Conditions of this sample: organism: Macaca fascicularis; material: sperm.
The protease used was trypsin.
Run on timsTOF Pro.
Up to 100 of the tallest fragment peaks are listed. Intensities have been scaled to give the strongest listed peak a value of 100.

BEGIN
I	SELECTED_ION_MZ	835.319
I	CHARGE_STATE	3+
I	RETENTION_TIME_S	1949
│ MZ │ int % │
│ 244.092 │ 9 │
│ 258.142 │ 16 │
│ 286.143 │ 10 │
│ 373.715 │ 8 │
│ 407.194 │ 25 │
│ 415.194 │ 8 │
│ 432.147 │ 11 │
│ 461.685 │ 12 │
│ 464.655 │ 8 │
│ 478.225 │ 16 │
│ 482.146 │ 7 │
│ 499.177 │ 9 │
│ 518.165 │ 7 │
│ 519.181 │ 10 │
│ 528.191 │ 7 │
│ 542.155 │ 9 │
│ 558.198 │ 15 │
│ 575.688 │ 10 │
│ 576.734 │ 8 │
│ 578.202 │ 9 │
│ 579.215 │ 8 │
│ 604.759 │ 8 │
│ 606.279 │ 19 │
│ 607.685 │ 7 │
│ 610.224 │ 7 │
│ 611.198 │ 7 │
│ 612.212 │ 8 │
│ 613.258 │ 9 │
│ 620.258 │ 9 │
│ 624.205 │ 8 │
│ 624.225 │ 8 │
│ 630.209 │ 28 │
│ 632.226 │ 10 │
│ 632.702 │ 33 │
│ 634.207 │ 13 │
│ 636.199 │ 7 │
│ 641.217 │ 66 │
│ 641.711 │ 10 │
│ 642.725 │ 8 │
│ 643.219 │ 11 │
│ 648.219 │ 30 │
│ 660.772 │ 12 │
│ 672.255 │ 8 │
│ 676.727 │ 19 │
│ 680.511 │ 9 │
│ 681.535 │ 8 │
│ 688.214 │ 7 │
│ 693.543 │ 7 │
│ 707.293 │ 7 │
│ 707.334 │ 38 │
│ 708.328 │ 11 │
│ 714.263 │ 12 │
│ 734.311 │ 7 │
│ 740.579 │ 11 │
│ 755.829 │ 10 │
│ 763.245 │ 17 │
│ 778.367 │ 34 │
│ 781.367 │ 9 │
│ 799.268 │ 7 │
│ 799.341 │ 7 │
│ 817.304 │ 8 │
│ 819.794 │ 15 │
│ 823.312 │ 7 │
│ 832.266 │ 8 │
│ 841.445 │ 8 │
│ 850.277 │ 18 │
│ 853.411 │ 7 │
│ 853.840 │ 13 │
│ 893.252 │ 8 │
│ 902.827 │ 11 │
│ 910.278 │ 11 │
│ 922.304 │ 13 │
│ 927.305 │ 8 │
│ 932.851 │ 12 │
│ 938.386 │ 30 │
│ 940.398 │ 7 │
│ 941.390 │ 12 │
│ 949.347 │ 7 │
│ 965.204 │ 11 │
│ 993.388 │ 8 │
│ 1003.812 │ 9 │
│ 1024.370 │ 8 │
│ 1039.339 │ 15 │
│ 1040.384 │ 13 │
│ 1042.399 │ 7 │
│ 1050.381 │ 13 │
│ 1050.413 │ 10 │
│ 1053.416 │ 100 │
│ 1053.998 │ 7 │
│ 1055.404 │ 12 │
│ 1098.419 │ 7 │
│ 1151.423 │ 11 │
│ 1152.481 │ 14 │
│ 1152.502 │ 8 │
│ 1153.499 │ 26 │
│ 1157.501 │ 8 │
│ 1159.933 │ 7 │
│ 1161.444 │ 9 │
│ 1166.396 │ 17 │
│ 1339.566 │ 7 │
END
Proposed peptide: NADMSEDM(+15.99)QQDAVDC(+57.02)ATQAMEK 99%
Formula: C95H154N28O43S4; Explained intensity: 35%; Backbone bonds with an ion: 15 of 21; Observed mass: 2502.935 Da; Order not shown by the fragments: N1-A2, D3-M4, D11-A12, M20-K22
What each peak is:
| m/z | ion |
|---|---|
| 258.142 | y2-18 |
| 407.194 | y3 |
| 432.147 | b4 |
| 478.225 | y4 |
| 519.181 | b5 |
| 606.279 | y5 |
| 630.209 | b6-18 |
| 648.219 | b6 |
| 660.772 | y12-18^2 |
| 707.334 | y6 |
| 763.245 | b7 |
| 778.367 | y7 |
| 893.252 | b8-17 |
| 910.278 | b8 |
| 938.386 | y8 |
| 993.388 | y17^2 |
| 1053.416 | y9 |
| 1151.423 | y20-17^2 |
| 1152.502 | y10 |
| 1159.933 | y20^2 |
| 1166.396 | b10 |